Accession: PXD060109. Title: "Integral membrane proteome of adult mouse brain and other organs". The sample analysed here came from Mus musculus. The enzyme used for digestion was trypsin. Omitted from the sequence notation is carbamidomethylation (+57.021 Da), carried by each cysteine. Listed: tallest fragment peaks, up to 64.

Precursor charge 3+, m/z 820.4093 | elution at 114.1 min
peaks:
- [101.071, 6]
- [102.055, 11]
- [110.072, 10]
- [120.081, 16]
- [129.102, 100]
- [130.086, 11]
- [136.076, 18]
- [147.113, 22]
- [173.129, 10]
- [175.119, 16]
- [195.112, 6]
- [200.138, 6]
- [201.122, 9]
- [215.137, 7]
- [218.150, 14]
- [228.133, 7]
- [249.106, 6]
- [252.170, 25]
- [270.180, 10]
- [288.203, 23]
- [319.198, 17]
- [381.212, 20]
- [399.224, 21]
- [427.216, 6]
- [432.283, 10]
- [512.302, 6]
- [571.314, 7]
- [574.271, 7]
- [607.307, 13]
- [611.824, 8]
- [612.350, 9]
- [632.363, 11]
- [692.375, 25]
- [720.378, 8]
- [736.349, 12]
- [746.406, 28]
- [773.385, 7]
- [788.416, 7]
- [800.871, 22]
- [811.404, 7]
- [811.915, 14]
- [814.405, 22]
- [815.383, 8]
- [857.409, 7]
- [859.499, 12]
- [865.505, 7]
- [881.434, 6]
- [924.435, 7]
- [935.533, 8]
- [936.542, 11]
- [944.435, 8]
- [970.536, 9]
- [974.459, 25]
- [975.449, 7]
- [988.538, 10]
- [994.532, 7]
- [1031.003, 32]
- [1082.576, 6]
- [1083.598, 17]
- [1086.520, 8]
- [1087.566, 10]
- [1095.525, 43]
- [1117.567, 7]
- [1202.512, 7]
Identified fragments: y1+ 147.113; y2+ 218.150; y3+ 319.198; y4+ 432.283; y6+ 632.363; y7+ 746.406; y9+ 988.538; y10+ 1117.567; y17++ 974.459; y18++ 1031.003; y19++ 1095.525; y20+++ 773.385; b2+ 270.180; b3+ 399.224; b4+ 512.302; b10++ 607.307; b12++ 736.349; b13++ 800.871; b14++ 857.409; y1-H2O+ 129.102; y1-NH3+ 130.086; y2-H2O+ 200.138; y2-NH3+ 201.122; y19-H2O++ 1086.520; b2-H2O+ 252.170; b3-H2O+ 381.212; precursor-H2O+++ 814.405; int. LT 215.137; int. IN 228.133; immonium E 102.055
Interpretation: (+27.99)-IKELTERAEDEEEINAELTAK
Certainty: 85%
Monoisotopic mass: 2458.2075 Da
Explained intensity: 62%
Cleavages seen: 14 of 20
From protein: Myosin-4 (Myh4, Q5SX39)
Protein positions: 923-943
Species: Mus musculus
Residues the ladder does not order: T5-D10, A16-E17